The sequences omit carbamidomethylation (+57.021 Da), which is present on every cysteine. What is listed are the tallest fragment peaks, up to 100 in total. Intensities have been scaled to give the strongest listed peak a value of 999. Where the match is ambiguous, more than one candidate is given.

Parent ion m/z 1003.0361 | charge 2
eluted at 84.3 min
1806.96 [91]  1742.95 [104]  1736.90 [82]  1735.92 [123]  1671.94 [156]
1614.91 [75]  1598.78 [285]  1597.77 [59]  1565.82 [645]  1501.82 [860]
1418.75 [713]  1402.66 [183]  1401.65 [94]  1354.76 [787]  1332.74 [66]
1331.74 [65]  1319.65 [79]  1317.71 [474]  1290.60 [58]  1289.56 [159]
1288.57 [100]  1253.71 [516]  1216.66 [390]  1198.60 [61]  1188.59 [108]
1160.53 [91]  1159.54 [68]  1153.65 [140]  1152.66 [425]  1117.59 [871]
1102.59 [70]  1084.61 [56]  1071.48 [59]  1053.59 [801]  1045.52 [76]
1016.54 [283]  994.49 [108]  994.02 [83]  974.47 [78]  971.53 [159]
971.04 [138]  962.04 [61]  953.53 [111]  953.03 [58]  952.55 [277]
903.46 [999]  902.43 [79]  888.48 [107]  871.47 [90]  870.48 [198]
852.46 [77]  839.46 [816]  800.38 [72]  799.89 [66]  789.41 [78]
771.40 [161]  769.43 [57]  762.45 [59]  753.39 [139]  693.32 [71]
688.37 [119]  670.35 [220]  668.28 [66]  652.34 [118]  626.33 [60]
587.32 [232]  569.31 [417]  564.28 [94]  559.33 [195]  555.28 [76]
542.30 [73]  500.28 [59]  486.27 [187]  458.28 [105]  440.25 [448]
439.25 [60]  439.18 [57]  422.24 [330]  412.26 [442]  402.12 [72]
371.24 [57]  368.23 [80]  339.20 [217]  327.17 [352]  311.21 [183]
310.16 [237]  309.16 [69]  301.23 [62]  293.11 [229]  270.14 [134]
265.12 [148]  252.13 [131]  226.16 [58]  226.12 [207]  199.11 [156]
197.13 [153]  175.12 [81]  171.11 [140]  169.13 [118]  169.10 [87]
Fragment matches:
- 169.10: int(PA)
- 171.11: a2
- 175.12: y1
- 199.11: b2
- 226.12: int(PAG)
- 252.13: b3-18
- 270.14: b3
- 309.16: b4-18
- 327.17: b4
- 339.20: int(PAGL)
- 371.24: y3-64
- 412.26: a5
- 422.24: b5-18
- 440.25: b5
- 486.27: int(PAGLF)
- 500.28: y4-64
- 559.33: a6
- 564.28: y4
- 569.31: b6-18
- 587.32: b6
- 670.35: b7-18
- 688.37: b7
- 693.32: y5
- 771.40: b8-18
- 789.41: b8
- 839.46: y7-64
- 870.48: b9-18
- 888.48: b9
- 903.46: y7
- 952.55: y8-64
- 971.04: precursor-64^2
- 971.53: b10-18
- 994.02: precursor-18^2
- 1016.54: y8
- 1053.59: y9-64
- 1084.61: b11-18
- 1117.59: y9
- 1152.66: y10-64
- 1216.66: y10
- 1253.71: y11-64
- 1317.71: y11
- 1354.76: y12-64
- 1418.75: y12
- 1501.82: y13-64
- 1565.82: y13
- 1614.91: y14-64
- 1735.92: y15
- 1806.96: y16
Best hit: TPAGLFTTVTLPIEEIM(+15.99)R, 99%
Formula: C90H149N21O28S | Theoretical neutral mass: 2004.0602 Da | Precursor error: -1.3 ppm | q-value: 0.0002 | From protein: Putative lipoprotein (PBR_1938, D8DWB0) | Residues: 332-349 | Species: Segatella baroniae
Probable second peptide in the scan: YEIPVIEDAAEAFGSTYK, 2+, precursor 1001.99. Ions: b2 293.11, y8 902.43, y12 1288.57, y13 1401.65, y15 1597.77

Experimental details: organism=Segatella baroniae B14. Sample details: strain: B14; material: cells; medium: M2-B. Cleavage enzyme: trypsin. Fragmentation was carried out by HCD, with Q Exactive HF as the instrument.